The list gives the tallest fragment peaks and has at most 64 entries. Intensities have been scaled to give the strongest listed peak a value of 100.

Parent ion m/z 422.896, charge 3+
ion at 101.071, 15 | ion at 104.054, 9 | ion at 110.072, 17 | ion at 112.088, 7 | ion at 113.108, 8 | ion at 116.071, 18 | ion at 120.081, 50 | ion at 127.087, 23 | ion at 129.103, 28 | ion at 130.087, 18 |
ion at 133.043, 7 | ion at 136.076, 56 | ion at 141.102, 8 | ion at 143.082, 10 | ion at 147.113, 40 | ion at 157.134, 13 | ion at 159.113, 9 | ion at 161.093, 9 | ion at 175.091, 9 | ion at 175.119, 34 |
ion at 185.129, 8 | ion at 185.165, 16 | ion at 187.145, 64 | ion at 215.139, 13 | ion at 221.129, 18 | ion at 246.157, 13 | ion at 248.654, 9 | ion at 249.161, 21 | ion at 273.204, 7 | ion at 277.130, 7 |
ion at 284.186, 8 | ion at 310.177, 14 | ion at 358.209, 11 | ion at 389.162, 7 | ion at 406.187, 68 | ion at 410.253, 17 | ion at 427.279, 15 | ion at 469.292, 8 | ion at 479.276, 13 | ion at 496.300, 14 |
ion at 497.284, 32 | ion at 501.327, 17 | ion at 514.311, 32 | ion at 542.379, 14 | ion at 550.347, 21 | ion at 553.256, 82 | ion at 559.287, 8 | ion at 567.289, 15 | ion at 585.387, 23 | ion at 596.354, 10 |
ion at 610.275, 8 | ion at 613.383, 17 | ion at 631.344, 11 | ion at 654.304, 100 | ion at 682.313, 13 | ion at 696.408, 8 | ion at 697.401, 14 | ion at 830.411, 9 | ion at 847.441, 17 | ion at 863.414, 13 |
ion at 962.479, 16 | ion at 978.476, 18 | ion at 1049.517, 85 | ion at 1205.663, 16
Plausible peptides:
1) RVK(+43.01)SVTFC(+57.02)AR	0.70
2) (+43.01)-RVKSVTFC(+57.02)AR	0.20
Precursor neutral mass: 1265.666 Da
Peak annotations, taking the likeliest candidate: 112.088 -> imm(R-NH3), 120.081 -> imm(F), 133.043 -> imm(C(cam)), 175.119 -> y1, 246.157 -> y2, 248.654 -> b4-H2O^2+, 277.130 -> y4^2+, 358.209 -> internal VK(+43.01)S, 389.162 -> y3-NH3, 406.187 -> y3, 410.253 -> b3-NH3, 427.279 -> b3, 496.300 -> b4-H2O, 497.284 -> b4-NH3, 514.311 -> b4, 553.256 -> y4, 585.387 -> a5, 596.354 -> b5-NH3, 613.383 -> b5, 654.304 -> y5, 697.401 -> b6-NH3

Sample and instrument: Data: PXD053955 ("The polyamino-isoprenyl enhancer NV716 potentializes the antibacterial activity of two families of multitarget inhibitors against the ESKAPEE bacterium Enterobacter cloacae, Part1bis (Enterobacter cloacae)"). The sample was taken from Enterobacter cloacae. The study tests whether the membrane-permeabilizing enhancer NV716 lets oxadiazolone (OX) and cyclipostin/cyclophostin (CyC) inhibitors act on Enterobacter cloacae. It identifies their protein targets by click-chemistry activity-based protein profiling. Cultures were treated with alkyne probes iBPyneOX or CyC32yne plus NV716, or DMSO plus NV716 as the control. Biotin-clicked proteins were enriched on streptavidin and compared by label-free quantification. Recorded for this sample: strain: ATCC 23355; material: cell lysate; extract: streptavidin enrichment of click-labelled proteins. Enzyme: trypsin. The spectra were recorded on Q Exactive Plus. The software merged each recognised isotope cluster into one peak at charge 1.